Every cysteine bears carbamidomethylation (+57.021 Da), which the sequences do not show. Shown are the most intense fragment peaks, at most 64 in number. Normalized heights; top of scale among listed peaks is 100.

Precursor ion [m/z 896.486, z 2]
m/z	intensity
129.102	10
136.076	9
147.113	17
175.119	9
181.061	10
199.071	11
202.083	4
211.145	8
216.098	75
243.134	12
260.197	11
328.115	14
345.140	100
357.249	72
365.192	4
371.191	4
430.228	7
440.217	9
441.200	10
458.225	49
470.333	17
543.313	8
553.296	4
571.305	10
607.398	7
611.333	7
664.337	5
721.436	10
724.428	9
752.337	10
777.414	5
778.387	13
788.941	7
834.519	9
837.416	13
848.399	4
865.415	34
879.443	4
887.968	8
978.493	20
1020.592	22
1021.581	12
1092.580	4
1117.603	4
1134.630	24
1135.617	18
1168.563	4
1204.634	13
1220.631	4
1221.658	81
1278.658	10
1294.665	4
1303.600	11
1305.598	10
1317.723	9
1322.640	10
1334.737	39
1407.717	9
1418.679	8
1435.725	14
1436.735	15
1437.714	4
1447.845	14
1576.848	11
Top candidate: SQELLSNGELNHLPLK
Certainty: 99%
Elemental formula: C78H130N22O26 | Matched intensity: 80% | Source protein: Nucleolar transcription factor 1 (UBTF, P17480) | Location: 579-594 | Protein's organism: Homo sapiens | Order taken from the database: S1-Q2, G8-E9
Marked peaks:
129.102	10	y1-H2O
136.076	9	unassigned
147.113	17	y1
175.119	9	unassigned
181.061	10	unassigned
199.071	11	b2-NH3
202.083	4	SN internal
211.145	8	LP internal
216.098	75	b2
243.134	12	EL internal
260.197	11	y2
328.115	14	b3-NH3
345.140	100	b3
357.249	72	y3
365.192	4	LNH internal
371.191	4	QEL internal
430.228	7	a4
440.217	9	b4-H2O
441.200	10	b4-NH3
458.225	49	b4
470.333	17	y4
543.313	8	a5
553.296	4	b5-H2O
571.305	10	b5
607.398	7	y5
611.333	7	y11++
664.337	5	unassigned
721.436	10	y6
724.428	9	y13++
752.337	10	unassigned
777.414	5	unassigned
778.387	13	unassigned
788.941	7	y14++
834.519	9	y7
837.416	13	unassigned
848.399	4	unassigned
865.415	34	unassigned
879.443	4	unassigned
887.968	8	prec-NH3++
978.493	20	unassigned
1020.592	22	y9
1021.581	12	unassigned
1092.580	4	unassigned
1117.603	4	y10-NH3
1134.630	24	y10
1135.617	18	unassigned
1168.563	4	b11-NH3
1204.634	13	y11-NH3
1220.631	4	unassigned
1221.658	81	y11
1278.658	10	unassigned
1294.665	4	unassigned
1303.600	11	unassigned
1305.598	10	b12-NH3
1317.723	9	y12-NH3
1322.640	10	b12
1334.737	39	y12
1407.717	9	a13
1418.679	8	b13-NH3
1435.725	14	b13
1436.735	15	b13 13C
1437.714	4	unassigned
1447.845	14	y13
1576.848	11	y14

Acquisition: Source organism: Homo sapiens. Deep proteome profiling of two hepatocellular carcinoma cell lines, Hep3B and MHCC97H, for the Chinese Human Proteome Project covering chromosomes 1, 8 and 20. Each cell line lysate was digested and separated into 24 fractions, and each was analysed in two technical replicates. The sample: run type: fraction series; strain: Hep3B; material: cells; health: hepatocellular carcinoma; method: Q Exactive, data-dependent LC-MS/MS; fraction: fraction 6. Fragmentation | HCD.